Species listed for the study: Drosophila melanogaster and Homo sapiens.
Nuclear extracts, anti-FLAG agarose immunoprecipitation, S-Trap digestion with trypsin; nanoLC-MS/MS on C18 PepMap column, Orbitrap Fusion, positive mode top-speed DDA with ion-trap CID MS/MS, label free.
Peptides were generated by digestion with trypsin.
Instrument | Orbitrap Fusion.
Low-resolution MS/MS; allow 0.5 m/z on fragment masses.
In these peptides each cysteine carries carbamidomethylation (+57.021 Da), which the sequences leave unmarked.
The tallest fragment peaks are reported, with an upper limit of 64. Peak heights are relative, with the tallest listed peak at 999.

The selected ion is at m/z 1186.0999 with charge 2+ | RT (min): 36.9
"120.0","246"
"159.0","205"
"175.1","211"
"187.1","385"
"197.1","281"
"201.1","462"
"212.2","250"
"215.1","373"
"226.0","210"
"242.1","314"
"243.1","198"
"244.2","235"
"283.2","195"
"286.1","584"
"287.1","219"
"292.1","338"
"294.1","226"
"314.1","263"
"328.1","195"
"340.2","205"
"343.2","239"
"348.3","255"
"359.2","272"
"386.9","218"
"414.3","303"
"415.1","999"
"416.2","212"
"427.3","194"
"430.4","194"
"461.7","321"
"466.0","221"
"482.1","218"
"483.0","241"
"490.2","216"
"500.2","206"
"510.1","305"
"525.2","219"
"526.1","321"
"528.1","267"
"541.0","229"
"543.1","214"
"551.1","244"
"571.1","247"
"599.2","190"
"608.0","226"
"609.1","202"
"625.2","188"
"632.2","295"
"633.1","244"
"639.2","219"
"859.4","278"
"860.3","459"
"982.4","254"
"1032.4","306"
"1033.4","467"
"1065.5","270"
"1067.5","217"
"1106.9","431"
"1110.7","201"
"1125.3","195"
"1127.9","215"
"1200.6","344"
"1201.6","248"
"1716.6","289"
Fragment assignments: 175.1: y1+ +R; 359.2: y3+ +AI; 632.2: y5+ +WS; 860.3: y7+ +LD; 1032.4: y9+ +GD; 215.1: b2+ +TL; 286.1: b3+ +A; 415.1: b4+ +E; 528.1: b5+ +I; 197.1: b2-H2O+; 510.1: b5-H2O+; 639.2: b6-NH3+; 187.1: a2+; 500.2: a5+; 982.4: a9+; 159.0: immonium W; 416.2: b4+ isotope
Rank 1: TLAEIQPAWSEIGDLDWSAIR
Estimated confidence: 0.90
PTMs: none
Elemental formula: C107H163N27O34
Calculated mass: 2370.1856 Da
Error: -0.1 ppm
Bond coverage: 9 of 20
Protein match: RE17665p (Dmel\CG8191, Q9VXR2)
Location: 122-142
Order not fixed by the main ion series: T1-L2, Q6-I12, G13-D14, L15-D16, W17-S18, A19-I20